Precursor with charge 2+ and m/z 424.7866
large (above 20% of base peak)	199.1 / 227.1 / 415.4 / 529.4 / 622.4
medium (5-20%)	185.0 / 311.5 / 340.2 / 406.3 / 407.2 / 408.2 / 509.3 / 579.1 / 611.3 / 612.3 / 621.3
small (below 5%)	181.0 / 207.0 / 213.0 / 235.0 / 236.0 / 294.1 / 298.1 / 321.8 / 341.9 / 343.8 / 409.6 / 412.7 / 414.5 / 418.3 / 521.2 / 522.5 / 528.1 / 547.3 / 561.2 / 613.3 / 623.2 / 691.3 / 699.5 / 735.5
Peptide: ILLTNIR[Label:13C(6)] [0.99]
Molecular formula: C32[13C]6H71N11O10
Theoretical neutral mass: 847.5587 Da
Precursor mass error: -0.0 ppm
Cleavages seen: 6 of 6
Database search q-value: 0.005
Species: Homo sapiens
Order not shown by the fragments: none
Matched peaks: y1 at 181.0, a2 at 199.1, b2 at 227.1, y2 at 294.1, b3 at 340.2, y3 at 408.2, precursor-H2O^2 at 415.4, y4 at 509.3, y5 at 622.4, y5 iso1 at 623.2, y6 at 735.5

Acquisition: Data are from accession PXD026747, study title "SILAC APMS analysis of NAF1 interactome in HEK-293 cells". Species of origin: Homo sapiens. Sample details: strain: Flp-In T-REx 293; material: cells; time: 3 h induction. The peptides result from digestion with trypsin. Acquired on LTQ Orbitrap Elite. Fragments were measured at unit resolution, so match them within 0.5 m/z.